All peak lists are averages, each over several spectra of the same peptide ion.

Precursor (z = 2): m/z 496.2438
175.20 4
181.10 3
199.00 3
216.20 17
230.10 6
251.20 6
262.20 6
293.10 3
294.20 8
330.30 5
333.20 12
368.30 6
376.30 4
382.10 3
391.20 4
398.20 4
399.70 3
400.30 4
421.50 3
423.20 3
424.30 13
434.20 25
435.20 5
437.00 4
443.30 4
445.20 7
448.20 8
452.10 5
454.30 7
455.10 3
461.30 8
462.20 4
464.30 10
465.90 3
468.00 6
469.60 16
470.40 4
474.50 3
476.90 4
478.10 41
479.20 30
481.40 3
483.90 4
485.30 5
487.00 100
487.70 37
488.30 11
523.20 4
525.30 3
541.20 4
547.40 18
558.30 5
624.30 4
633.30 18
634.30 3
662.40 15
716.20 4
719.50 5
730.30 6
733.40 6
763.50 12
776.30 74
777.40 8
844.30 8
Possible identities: {"SQNDLTASR": 0.99}
Theoretical neutral mass: 990.4730 Da; Share of listed intensity explained: 45%
Peak annotations: 175.20 y1 +R, 262.20 y2 +S, 333.20 y3 +A, 434.20 y4 +T, 547.40 y5 +L, 662.40 y6 +D, 776.30 y7 +N, 216.20 b2 +SQ, 445.20 b4 +ND, 558.30 b5 +L, 730.30 b7 +TA, 541.20 b5-NH3, 487.00 prec-H2O^2, 435.20 y4+i, 777.40 y7+i

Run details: Organism: Schizosaccharomyces pombe. Frag. method: CID. Fragment m/z values are accurate only to about 0.5.